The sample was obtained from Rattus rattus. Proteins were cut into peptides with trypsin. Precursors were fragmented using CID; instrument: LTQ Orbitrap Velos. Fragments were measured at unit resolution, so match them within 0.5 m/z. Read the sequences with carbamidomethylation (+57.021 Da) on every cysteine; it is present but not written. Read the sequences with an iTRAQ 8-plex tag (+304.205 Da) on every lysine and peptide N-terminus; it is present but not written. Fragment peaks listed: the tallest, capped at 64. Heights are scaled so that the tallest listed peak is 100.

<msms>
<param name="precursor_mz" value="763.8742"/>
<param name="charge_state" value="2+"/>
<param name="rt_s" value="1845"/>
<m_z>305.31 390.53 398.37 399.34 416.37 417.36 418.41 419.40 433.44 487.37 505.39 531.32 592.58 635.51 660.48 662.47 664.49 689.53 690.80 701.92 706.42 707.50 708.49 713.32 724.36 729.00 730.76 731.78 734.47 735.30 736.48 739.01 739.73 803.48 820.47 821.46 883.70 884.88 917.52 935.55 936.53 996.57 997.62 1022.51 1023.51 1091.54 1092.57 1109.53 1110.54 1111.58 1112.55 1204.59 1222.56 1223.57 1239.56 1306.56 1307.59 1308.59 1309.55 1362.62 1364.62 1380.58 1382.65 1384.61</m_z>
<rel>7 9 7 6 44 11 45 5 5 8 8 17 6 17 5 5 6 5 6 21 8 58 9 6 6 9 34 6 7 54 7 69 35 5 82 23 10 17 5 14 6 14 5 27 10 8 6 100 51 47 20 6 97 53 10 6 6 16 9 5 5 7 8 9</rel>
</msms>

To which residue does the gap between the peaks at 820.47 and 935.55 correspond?
The peaks are 115.08 apart, matching aspartate (D) with residue mass 115.03.

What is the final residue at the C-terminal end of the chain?
Arginine, written R.

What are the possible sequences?
LSSDCEDQIR
ID confidence: almost certain

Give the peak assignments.
1109.53 y9+, 820.47 y6+, 707.50 b4+, 1110.54 y9+ isotope, 418.41 b1+, 416.37 y3+, 1022.51 y8+, 821.46 y6+ isotope, 531.32 y4+, 996.57 b6+, 935.55 y7+, 417.36 y3+ isotope, 1023.51 y8+ isotope, 1239.56 b8+, 390.53 a1+, 708.49 b4+ isotope, 505.39 b2+, 487.37 b2-H2O+, 1091.54 y9-H2O+, 398.37 y3-H2O+, 936.53 y7+ isotope, 592.58 b3+, 660.48 y5+, 419.40 b1+ isotope, 803.48 y6-NH3+, 689.53 b4-H2O+, 917.52 y7-H2O+, 997.62 b6+ isotope

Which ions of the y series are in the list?
y3, y4, y5, y6, y7, y8 and y9.